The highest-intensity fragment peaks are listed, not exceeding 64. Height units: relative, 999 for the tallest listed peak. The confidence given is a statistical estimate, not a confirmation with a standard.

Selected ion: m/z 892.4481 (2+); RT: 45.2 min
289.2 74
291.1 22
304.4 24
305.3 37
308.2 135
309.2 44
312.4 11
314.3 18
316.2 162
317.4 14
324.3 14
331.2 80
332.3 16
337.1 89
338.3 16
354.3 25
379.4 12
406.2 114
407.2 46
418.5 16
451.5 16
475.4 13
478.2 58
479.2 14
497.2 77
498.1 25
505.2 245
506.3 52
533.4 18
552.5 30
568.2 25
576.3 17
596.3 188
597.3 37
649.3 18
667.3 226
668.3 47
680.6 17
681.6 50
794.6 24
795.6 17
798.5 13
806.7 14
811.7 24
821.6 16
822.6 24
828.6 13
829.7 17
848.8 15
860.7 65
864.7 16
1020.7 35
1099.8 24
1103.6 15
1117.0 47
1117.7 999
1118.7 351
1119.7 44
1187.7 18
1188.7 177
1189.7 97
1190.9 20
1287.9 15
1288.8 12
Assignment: [Acetyl]-M[Oxidation]FC[Carbamidomethyl]VAPPELETK[iTRAQ8plex]
Certainty: 99%
Modifications: acetylation on the N-terminus, oxidation on M1, carbamidomethylation on C3 and an iTRAQ 8-plex tag on K12; Calculated monoisotopic mass: 1782.8839 Da; Share of listed intensity explained: 59%; Precursor neutral mass: 1782.882 Da
Peak identities:
- 337.1: b2
- 497.2: b3
- 498.1: b3 M+1
- 552.5: y2
- 568.2: a4
- 596.3: b4
- 597.3: b4 M+1
- 667.3: b5
- 668.3: b5 M+1
- 681.6: y3
- 794.6: y4
- 1020.7: y6
- 1099.8: y7-H2O
- 1103.6: b9
- 1117.7: y7
- 1118.7: y7 M+1
- 1188.7: y8
- 1189.7: y8 M+1

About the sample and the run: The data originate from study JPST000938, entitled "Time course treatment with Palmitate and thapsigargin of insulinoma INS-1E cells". The origin of the sample is Rattus rattus. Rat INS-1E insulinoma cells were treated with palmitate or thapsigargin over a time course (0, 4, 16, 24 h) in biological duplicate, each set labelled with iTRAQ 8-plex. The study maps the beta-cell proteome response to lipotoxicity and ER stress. Protease for the digest: trypsin. Instrument used: LTQ Orbitrap Velos. Fragmentation used: CID. Fragment m/z values are accurate only to about 0.5.